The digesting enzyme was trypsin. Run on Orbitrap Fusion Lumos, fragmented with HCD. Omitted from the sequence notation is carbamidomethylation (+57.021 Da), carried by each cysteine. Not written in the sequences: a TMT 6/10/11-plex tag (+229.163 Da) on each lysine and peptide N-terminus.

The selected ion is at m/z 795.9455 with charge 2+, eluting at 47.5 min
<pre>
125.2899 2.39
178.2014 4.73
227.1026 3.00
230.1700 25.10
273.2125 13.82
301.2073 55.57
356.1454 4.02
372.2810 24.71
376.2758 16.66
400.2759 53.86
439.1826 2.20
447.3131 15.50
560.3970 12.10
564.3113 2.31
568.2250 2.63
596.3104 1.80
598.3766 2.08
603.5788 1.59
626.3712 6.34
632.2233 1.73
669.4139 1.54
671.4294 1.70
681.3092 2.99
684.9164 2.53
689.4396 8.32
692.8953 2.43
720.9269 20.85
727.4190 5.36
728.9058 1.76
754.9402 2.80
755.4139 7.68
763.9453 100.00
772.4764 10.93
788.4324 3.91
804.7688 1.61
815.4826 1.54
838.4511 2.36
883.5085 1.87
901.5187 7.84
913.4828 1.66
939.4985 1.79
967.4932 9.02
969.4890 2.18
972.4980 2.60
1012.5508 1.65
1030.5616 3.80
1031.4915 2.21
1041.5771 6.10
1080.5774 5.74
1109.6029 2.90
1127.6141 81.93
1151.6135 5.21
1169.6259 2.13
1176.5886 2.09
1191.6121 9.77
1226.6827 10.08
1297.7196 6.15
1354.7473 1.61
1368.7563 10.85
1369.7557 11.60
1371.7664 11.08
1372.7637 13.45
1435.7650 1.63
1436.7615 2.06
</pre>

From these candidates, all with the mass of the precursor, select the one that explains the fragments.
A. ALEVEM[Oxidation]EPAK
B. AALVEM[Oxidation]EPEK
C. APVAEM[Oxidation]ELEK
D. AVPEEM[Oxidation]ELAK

D

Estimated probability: 99%
Labelled peaks: tag ion 230.1700, a1 273.2125, b1 301.2073, int PEE 356.1454, a2 372.2810, y1 376.2758, b2 400.2759, y2 447.3131, y3 560.3970, y8-CH4SO++ 564.3113, y8++ 596.3104, a4 598.3766, b4 626.3712, int PEEM[Oxidation]E 632.2233, y4-H2O 671.4294, y4 689.4396, a5 727.4190, b5 755.4139, p-CH4SO++ 763.9453, y5-CH4SO 772.4764, b6-CH4SO 838.4511, y6-CH4SO 901.5187, b7-CH4SO 967.4932, y7-CH4SO 1030.5616, b7 1031.4915, b8-CH4SO 1080.5774, y8-CH4SO 1127.6141, b9-CH4SO 1151.6135, y8 1191.6121, y9-CH4SO 1226.6827